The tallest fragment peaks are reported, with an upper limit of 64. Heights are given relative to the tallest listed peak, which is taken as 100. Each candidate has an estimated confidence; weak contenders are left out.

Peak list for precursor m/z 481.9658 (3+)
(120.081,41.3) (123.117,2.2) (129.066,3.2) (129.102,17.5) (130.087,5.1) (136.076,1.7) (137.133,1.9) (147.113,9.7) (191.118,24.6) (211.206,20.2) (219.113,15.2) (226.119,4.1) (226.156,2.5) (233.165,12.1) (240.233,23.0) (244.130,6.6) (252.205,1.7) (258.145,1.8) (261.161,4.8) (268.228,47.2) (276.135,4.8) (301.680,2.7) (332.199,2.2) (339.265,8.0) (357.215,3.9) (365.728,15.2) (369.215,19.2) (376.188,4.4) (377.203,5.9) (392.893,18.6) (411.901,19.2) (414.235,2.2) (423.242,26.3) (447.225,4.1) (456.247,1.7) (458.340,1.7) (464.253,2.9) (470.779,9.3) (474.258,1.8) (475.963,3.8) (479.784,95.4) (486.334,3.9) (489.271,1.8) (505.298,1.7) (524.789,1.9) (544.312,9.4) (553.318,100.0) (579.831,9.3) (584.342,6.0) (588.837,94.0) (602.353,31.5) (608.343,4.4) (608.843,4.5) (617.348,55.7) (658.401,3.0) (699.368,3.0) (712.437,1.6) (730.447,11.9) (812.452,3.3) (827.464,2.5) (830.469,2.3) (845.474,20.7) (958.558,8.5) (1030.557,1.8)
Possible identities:
#1 [Myristoyl]-GAFLDKPKTEK (90%)
Modified residues: myristoylation on the N-terminus; Formula: C70H118N14O18; Explained intensity: 84%; Protein: Protein phosphatase 1B (Ppm1b, P36993); Residues whose order the peaks leave open: T9-E10
Fragment assignments:
(120.081,41.3)(F immonium) (123.117,2.2)(unknown) (129.066,3.2)(unknown) (129.102,17.5)(y1-H2O) (130.087,5.1)(y1-NH3) (136.076,1.7)(unknown) (137.133,1.9)(unknown) (147.113,9.7)(y1) (191.118,24.6)(int AF-CO) (211.206,20.2)(unknown) (219.113,15.2)(int AF) (226.119,4.1)(unknown) (226.156,2.5)(int KP) (233.165,12.1)(int FL-CO) (240.233,23.0)(a1) (244.130,6.6)(int DK) (252.205,1.7)(unknown) (258.145,1.8)(y2-H2O) (261.161,4.8)(int FL) (268.228,47.2)(b1) (276.135,4.8)(unknown) (301.680,2.7)(y5^2) (332.199,2.2)(int AFL) (339.265,8.0)(b2) (357.215,3.9)(y6-NH3^2) (365.728,15.2)(y6^2) (369.215,19.2)(y9^3) (376.188,4.4)(int FLD) (377.203,5.9)(y3) (392.893,18.6)(y10^3) (411.901,19.2)(unknown) (414.235,2.2)(y7-H2O^2) (423.242,26.3)(y7^2) (447.225,4.1)(int AFLD) (456.247,1.7)(int PKTE) (458.340,1.7)(a3) (464.253,2.9)(unknown) (470.779,9.3)(y8-H2O^2) (474.258,1.8)(unknown) (475.963,3.8)(parent-H2O^3) (479.784,95.4)(y8^2) (486.334,3.9)(b3) (489.271,1.8)(unknown) (505.298,1.7)(y4) (524.789,1.9)(unknown) (544.312,9.4)(y9-H2O^2) (553.318,100.0)(y9^2) (579.831,9.3)(y10-H2O^2) (584.342,6.0)(y5-H2O) (588.837,94.0)(y10^2) (602.353,31.5)(y5) (608.343,4.4)(unknown) (608.843,4.5)(unknown) (617.348,55.7)(unknown) (658.401,3.0)(unknown) (699.368,3.0)(unknown) (712.437,1.6)(y6-H2O) (730.447,11.9)(y6) (812.452,3.3)(unknown) (827.464,2.5)(y7-H2O) (830.469,2.3)(unknown) (845.474,20.7)(y7) (958.558,8.5)(y8) (1030.557,1.8)(unknown)

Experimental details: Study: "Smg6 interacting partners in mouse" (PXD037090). This one is from Mus musculus. Conditions of this sample: material: chromatoid body from testis; genotype: Smg6 germ-cell conditional knockout (Ngn3-Cre); extract: DDX4 immunoprecipitation (chromatoid body isolation). Protease used: trypsin. The instrument was LTQ Orbitrap Elite, and the fragmentation method was HCD.